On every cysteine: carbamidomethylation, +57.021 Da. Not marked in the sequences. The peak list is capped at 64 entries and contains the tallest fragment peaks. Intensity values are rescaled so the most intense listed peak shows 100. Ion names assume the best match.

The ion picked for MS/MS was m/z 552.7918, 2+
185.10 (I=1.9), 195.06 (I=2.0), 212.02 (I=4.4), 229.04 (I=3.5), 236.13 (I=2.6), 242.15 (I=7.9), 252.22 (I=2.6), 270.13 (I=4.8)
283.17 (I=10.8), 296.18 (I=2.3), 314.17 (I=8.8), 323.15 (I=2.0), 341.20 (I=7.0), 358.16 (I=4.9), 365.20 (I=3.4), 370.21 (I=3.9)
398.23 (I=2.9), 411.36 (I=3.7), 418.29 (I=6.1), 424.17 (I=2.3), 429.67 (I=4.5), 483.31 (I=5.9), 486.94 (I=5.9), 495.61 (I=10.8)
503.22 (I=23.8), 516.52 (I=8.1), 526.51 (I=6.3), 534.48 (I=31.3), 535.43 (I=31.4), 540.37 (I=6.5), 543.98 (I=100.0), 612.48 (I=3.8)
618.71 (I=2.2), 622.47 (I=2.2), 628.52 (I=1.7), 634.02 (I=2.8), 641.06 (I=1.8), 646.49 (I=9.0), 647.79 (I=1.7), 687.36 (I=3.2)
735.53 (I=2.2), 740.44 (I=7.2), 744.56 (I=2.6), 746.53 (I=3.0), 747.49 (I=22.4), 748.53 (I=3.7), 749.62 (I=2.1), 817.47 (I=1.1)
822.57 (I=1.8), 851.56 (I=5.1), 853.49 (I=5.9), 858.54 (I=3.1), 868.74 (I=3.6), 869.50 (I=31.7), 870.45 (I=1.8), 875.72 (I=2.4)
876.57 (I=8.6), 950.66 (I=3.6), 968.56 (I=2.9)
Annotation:
- 252.22: y2
- 418.29: y3
- 646.49: y5
- 747.49: y6
- 876.57: y7
- 495.61: y8²⁺
- 358.16: b3
- 687.36: b6
- 853.49: b7
- 628.52: y5-H2O
- 858.54: y7-H2O
- 212.02: b2-NH3
- 341.20: b3-NH3
- 540.37: b5-H2O
- 543.98: parent-H2O²⁺
- 748.53: y6 isotope
Interpretation: NNETVER[+10.0083]PK[+8.0142]
How sure: confident
Competing matches: none close
Mods: a heavy SILAC label on R7 and a heavy SILAC label on K9
Monoisotopic mass: 1103.5690 Da
Error: +0.0 ppm
Bonds covered: 6 of 8
Protein match: tRNA pseudouridine synthase B (truB, A6QGH0)
Protein positions: 136-144
Organism: Staphylococcus aureus
Stretches of unproven order: V5-E6, P8-K9

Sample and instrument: Taxon: Staphylococcus aureus subsp. aureus str. Newman. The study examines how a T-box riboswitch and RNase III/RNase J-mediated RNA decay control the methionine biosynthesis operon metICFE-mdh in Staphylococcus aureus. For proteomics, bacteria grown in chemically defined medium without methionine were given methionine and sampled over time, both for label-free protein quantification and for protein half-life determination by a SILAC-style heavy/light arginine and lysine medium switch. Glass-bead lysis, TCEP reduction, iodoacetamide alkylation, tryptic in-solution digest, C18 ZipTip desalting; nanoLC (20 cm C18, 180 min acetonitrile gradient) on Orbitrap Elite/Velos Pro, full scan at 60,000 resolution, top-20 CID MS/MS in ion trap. Sample conditions: strain: Newman; material: cells; medium: chemically defined medium without methionine; treatment: methionine addition after methionine deprivation; dose: 10 mM methionine. The digesting enzyme was trypsin. MS2 resolution: low (0.5 m/z tolerance).